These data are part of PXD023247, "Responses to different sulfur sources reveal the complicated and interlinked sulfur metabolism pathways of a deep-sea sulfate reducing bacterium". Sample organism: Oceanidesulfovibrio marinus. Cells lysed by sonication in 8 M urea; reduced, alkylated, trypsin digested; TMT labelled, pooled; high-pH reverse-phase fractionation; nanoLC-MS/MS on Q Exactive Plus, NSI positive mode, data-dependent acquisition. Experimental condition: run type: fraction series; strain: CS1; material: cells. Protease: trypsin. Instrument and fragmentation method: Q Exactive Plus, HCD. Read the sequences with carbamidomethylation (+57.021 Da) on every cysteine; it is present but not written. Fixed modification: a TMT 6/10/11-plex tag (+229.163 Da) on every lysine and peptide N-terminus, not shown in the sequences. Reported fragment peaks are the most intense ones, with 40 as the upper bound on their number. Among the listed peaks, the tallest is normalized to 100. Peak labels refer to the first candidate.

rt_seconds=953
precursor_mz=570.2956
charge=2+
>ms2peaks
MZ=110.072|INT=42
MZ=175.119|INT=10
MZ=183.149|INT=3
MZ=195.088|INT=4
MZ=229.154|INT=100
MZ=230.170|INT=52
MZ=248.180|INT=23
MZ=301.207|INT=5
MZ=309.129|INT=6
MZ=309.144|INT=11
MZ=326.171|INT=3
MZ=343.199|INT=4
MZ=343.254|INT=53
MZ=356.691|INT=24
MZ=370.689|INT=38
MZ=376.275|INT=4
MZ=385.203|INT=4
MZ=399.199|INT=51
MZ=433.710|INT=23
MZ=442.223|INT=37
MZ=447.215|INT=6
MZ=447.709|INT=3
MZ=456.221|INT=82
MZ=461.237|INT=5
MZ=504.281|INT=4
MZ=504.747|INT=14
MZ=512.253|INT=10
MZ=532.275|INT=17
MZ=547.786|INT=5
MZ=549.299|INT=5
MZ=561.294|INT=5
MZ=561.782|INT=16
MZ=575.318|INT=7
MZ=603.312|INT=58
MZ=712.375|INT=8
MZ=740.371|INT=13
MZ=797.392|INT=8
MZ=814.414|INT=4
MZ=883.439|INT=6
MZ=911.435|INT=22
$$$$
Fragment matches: imm H at 110.07, internal HG at 195.09, y2+ at 229.15, cleaved tag at 230.17, b1+ at 301.21, internal HGN at 309.13, y3-NH3+ at 326.17, y3+ at 343.20, b5++ at 370.69, b6++ at 399.20, b7-H2O++ at 447.22, b7-NH3++ at 447.71, b7++ at 456.22, b2+ at 461.24, a3+ at 504.28, b8++ at 504.75, b3+ at 532.28, precursor-H2O++ at 561.29, precursor-NH3++ at 561.78, a4+ at 575.32, b4+ at 603.31, a5+ at 712.38, b5+ at 740.37, b6+ at 797.39, a7+ at 883.44, b7+ at 911.44
Peptide call: ACAAHGNPL
Estimated confidence: 0.99
Modified residues: only the fixed ones
Chemical formula: C45[13C]4H79N14[15N]O14S
Precursor error: +0.9 ppm
Intensity explained: 73%
Backbone bonds with an ion: 8 of 8
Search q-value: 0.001
Protein: 4-hydroxy-tetrahydrodipicolinate reductase (dapB, A0ABX6NEU1)
Taxon: Oceanidesulfovibrio marinus
Neutral mass: 1138.577 Da